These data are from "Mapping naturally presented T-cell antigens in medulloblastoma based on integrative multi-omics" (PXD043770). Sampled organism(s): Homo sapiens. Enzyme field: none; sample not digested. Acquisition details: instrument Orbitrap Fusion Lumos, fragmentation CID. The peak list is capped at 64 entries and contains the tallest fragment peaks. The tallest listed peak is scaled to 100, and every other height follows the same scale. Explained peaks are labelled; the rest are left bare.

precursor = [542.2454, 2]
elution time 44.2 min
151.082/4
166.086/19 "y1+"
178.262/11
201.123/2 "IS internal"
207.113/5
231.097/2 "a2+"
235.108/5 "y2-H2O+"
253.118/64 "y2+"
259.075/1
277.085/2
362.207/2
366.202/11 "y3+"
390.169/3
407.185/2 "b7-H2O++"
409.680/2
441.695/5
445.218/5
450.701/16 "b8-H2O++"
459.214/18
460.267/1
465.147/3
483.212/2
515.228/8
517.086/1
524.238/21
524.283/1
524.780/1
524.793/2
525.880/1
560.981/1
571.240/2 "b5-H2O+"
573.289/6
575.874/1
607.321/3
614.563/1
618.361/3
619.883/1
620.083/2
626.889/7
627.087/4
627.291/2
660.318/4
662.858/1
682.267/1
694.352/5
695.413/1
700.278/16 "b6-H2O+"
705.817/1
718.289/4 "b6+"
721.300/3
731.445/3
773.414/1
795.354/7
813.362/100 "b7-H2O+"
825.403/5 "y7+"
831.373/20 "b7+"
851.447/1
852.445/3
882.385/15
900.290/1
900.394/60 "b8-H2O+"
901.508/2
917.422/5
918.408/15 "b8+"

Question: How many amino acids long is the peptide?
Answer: A total of 9 residues.

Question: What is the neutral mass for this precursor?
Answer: Neutral mass: 1082.476 Da; formula: (m/z − 1.00728) × 2.

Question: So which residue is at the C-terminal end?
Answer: It is phenylalanine (F).

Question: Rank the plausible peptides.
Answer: EEKSDEISF (99%)

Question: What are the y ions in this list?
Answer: y1, y2, y3 and y7.

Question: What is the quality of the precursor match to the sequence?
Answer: Referenced to the computed m/z of 542.2457, the error is -0.5 ppm.

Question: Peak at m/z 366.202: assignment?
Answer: m/z 366.202 represents y3+, namely the last 3 residues (ISF), charge 1+.

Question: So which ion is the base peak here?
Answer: The ion observed at m/z 813.362 is b7-H2O+. It represents the first 7 residues (EEKSDEI), charge 1+ after loss of water.